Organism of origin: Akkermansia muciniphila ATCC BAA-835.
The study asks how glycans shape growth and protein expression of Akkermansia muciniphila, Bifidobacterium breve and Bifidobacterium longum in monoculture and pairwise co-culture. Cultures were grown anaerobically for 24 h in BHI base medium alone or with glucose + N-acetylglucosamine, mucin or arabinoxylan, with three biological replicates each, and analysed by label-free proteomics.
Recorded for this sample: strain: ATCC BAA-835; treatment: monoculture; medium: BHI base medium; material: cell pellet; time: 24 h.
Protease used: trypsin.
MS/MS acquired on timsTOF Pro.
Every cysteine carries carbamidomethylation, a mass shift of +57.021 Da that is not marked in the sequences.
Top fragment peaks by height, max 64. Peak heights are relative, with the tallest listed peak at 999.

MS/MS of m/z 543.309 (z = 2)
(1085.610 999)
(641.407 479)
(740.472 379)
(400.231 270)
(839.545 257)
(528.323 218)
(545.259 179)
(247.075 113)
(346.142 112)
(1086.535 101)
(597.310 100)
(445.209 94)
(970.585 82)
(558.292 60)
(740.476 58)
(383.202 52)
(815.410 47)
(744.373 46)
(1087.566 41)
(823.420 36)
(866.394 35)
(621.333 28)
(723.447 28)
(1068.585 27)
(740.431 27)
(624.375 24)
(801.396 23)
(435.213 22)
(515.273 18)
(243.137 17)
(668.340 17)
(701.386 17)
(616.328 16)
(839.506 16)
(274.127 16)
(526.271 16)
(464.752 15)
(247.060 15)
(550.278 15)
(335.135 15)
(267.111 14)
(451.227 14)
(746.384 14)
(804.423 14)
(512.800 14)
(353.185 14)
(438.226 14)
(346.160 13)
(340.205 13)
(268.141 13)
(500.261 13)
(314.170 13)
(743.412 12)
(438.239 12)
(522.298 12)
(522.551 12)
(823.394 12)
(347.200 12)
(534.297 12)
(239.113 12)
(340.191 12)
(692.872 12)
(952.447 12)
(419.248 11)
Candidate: DMVVLKPQR
Estimated confidence: confident
Lower-ranked matches: n/a
Modifications: none; Molecular formula: C47H84N14O13S; Calculated monoisotopic mass: 1084.6063 Da; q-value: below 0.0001; Source protein: Sulfatase (Amuc_1118, B2UR59); Observed mass: 1084.603 Da
Peak annotations:
1085.610 → prec+
641.407 → y5+
400.231 → y3+
839.545 → y7+
528.323 → y4+
247.075 → b2+
346.142 → b3+
445.209 → b4+
970.585 → y8+
558.292 → b5+
740.476 → y6+
383.202 → y3-NH3+
723.447 → y6-NH3+
624.375 → y5-NH3+